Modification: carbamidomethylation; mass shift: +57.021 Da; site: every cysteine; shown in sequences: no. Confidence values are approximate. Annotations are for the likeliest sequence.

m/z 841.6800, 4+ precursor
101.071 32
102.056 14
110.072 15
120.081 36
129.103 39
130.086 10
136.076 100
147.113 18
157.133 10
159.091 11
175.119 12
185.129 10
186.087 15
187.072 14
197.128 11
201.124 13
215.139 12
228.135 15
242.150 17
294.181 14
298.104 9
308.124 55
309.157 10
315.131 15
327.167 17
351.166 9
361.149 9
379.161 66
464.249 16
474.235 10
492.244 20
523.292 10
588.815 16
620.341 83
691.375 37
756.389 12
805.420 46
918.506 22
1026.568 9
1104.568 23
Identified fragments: immonium Y at 136.076, y(5) at 620.341, b(4) at 379.161, b(3) at 308.124, y(7) at 805.420, y(1)-H2O at 129.103, y(6) at 691.375, immonium F at 120.081, immonium Q at 101.071, y(10) at 1104.568, y(8) at 918.506, b(5) at 492.244, y(1) at 147.113, int IQ at 242.150, int PTQ at 327.167, a(5) at 464.249, int VQ at 228.135, int QAD at 315.131, int QG at 186.087, immonium E at 102.056, int AD at 187.072, y(2) at 294.181, int TI at 215.139, int TI-H2O at 197.128, int PTQ-H2O at 309.157, b(5)-H2O at 474.235, int AI-CO at 157.133, int AI at 185.129, y(1)-NH3 at 130.086, y(4) at 523.292, b(4)-H2O at 361.149, a(4) at 351.166
Rank 1: SGYAIQADEEQLRVQLDTIQGELNAPTQFK isolated at M+1
Probability correct: 0.90
Formula: C146H232N40O51
Theoretical neutral mass: 3361.6790 Da
Matched intensity: 89%
Bond coverage: 11 of 29
Observed mass: 3362.691 Da (M+1 peak)
Stretches of unproven order: S1-Y3, Q6-Q20, G21-E22, T27-Q28

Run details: Sample organism: Homo sapiens. Recorded for this sample: material: peripheral blood mononuclear cells; treatment: untreated control; extract: nuclear proteins; method: Q Exactive LC-MS/MS. Proteolysis was carried out with trypsin. Fragmentation technique: HCD.